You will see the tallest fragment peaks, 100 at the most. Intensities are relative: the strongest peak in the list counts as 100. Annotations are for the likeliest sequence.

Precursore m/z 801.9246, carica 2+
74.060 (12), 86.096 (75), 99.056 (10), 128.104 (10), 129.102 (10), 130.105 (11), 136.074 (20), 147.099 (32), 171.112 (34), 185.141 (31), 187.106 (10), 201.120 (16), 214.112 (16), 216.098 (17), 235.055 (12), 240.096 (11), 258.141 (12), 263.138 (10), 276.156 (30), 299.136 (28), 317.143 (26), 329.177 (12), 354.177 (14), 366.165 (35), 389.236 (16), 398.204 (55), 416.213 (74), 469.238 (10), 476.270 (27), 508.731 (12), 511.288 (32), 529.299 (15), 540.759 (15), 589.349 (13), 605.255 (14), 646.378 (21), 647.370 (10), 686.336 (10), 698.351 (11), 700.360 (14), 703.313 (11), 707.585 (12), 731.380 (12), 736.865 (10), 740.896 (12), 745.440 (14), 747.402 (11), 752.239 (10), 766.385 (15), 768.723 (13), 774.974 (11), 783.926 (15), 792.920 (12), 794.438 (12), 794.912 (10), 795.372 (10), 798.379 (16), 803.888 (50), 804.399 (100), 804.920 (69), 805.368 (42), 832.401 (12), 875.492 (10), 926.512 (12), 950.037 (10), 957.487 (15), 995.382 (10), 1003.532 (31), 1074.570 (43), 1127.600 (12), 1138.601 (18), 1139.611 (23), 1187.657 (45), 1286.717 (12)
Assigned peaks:
imm(L/I) 86.096
b5 416.213
b5-H2O 398.204
y11 1187.657
y10 1074.570
int GL 171.112
b6-H2O 511.288
y9 1003.532
y2 276.156
b4-H2O 299.136
y4 476.270
b4 317.143
y6 646.378
b3 216.098
y3 389.236
b10 957.487
b6 529.299
y7 745.440
y5 589.349
y2-H2O 258.141
prec-H2O^2 792.920
a1 74.060
b12 1127.600
y12 1286.717
y1-H2O 129.102
Candidate: TGGTVIAEEVGLSLEK
Confidence: 0.99
Mods: none | Elemental formula: C69H119N17O26 | Calculated monoisotopic mass: 1601.8512 Da | Precursor error: -10.3 ppm | Matched intensity: 44% | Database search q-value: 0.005 | Protein match: Chaperonin GroEL (groL, G4SW72) | Observed mass: 1601.835 Da | Specificity: one end was not made by the enzyme

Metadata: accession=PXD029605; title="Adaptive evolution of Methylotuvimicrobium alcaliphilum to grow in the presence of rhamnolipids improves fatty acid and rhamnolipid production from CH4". The specimen is from Methylotuvimicrobium alcaliphilum 20Z. The study asks how a Methylotuvimicrobium alcaliphilum strain adapted by laboratory evolution to tolerate rhamnolipids differs from its parent when grown on methane without rhamnolipids. The wild-type and adapted (DASS) strains were grown in triplicate in Pi medium under methane–air, and cells were harvested at 24 and 48 h for whole-proteome analysis. Proteomic results were combined with metabolite and fatty acid measurements. Sample conditions: material: cells; medium: Pi medium with methane. Proteolysis: trypsin. Measured on 6550 iFunnel Q-TOF LC/MS.